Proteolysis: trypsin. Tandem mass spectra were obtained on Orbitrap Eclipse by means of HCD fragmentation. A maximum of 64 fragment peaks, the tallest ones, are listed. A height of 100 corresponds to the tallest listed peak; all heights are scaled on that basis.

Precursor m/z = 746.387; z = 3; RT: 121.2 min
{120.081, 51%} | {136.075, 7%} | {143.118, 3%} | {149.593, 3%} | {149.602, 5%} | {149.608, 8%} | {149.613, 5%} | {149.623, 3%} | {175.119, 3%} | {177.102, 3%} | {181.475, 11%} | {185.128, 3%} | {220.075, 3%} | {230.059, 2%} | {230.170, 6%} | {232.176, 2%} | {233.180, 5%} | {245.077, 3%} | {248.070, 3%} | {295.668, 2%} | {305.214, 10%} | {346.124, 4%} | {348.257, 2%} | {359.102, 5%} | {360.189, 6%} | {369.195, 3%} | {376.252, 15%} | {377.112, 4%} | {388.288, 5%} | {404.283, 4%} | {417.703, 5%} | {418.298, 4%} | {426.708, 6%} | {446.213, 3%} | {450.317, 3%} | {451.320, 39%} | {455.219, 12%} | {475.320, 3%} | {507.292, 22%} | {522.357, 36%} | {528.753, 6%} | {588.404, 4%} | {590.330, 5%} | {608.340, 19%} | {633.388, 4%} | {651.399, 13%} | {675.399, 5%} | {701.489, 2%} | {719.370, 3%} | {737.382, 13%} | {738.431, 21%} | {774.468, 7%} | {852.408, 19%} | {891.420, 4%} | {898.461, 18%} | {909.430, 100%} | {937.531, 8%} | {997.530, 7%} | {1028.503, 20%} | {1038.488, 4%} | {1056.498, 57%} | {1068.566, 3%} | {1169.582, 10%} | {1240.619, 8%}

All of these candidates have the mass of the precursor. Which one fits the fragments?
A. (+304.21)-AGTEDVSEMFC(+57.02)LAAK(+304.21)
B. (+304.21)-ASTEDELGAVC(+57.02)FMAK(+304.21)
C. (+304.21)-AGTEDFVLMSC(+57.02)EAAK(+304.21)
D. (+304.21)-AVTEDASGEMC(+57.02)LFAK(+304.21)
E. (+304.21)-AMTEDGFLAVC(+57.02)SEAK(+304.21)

(+304.21)-AMTEDGFLAVC(+57.02)SEAK(+304.21) (E).

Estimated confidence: high
Labelled peaks: 451.320 [y1] | 522.357 [y2] | 651.399 [y3] | 738.431 [y4] | 898.461 [y5] | 997.530 [y6] | 1068.566 [y7] | 376.252 [b1] | 507.292 [b2] | 608.340 [b3] | 737.382 [b4] | 852.408 [b5] | 909.430 [b6] | 1056.498 [b7] | 1169.582 [b8] | 1240.619 [b9] | 633.388 [y3-H2O] | 590.330 [b3-H2O] | 719.370 [b4-H2O] | 891.420 [b6-H2O] | 1038.488 [b7-H2O] | 348.257 [a1] | 1028.503 [a7] | 185.128 [internal-LA] | 220.075 [internal-C(+57.02)S-CO] | 230.059 [internal-C(+57.02)S-H2O] | 245.077 [internal-ED] | 248.070 [internal-C(+57.02)S] | 346.124 [internal-TED] | 359.102 [internal-C(+57.02)SE-H2O] | 377.112 [internal-C(+57.02)SE] | 120.081 [imm F] | 305.214 [whole tag]